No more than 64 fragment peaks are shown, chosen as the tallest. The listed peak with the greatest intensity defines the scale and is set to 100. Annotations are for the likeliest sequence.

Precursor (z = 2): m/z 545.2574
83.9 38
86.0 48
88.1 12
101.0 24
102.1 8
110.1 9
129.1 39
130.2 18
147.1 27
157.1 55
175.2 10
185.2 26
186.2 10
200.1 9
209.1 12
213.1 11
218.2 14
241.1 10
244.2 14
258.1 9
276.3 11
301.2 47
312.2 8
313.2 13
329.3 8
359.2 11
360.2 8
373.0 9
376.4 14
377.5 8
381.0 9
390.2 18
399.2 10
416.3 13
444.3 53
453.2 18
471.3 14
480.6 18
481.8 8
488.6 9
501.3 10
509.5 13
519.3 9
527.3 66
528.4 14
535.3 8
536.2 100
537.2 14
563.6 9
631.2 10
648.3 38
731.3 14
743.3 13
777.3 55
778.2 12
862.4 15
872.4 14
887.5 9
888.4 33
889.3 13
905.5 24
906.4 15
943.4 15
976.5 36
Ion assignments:
147.1	y1
276.3	y2
390.2	y3
519.3	y4
648.3	y5
777.3	y6
905.5	y7
453.2	y7^2+
976.5	y8
185.2	b2
313.2	b3
943.4	b8
129.1	y1-H2O
631.2	y5-NH3
888.4	y7-NH3
157.1	a2
536.2	precursor-H2O^2+
778.2	y6 isotope
889.3	y7-NH3 isotope
906.4	y7 isotope
Interpretation: LAQEEENEK
Assignment confidence: 99%
Modifications: none; Mass error: +1.5 ppm; Matched intensity: 45%; Cleavages seen: 8 of 8; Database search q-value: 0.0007; Organism: Homo sapiens; Neutral mass: 1088.500 Da; Order not shown by the fragments: none

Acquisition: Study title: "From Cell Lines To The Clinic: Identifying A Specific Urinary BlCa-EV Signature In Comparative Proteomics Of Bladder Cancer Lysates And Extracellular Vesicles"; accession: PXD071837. Source species: Homo sapiens. Digestion enzyme: trypsin. Spectra were recorded on Orbitrap Eclipse using HCD fragmentation. Expect fragment mass errors of up to 0.5 m/z.